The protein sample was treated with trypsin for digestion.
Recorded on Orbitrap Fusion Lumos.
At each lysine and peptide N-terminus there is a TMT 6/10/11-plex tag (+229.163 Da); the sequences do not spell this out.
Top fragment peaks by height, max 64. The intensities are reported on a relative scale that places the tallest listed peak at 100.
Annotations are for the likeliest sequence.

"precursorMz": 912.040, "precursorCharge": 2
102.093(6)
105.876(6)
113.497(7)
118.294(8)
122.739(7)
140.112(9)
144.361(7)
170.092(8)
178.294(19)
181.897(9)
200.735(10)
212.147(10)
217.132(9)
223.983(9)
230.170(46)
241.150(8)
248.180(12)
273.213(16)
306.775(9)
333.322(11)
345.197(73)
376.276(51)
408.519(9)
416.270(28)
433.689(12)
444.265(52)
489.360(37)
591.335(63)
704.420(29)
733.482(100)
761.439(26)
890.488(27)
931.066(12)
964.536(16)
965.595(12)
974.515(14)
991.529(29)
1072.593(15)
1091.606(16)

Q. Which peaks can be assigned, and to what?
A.
| m/z | ion |
|---|---|
| 733.48 | y4 |
| 345.20 | b1 |
| 591.34 | b3 |
| 444.27 | b2 |
| 376.28 | y1 |
| 230.17 | intact tag |
| 489.36 | y2 |
| 704.42 | b4 |
| 991.53 | b7 |
| 416.27 | a2 |
| 890.49 | b6 |
| 761.44 | b5 |
| 1072.59 | b8-H2O |

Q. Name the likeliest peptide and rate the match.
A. DVFLGETVPFIK, almost certain

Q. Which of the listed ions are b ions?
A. b1, b2, b3, b4, b5, b6 and b7.

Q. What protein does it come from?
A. PDZ domain-containing protein 8 (PDZD8, A0A8P0SGS5), residues 161 to 172 (shared; other genes: 2).

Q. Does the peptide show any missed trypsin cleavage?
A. No.

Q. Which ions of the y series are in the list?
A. y1, y2 and y4.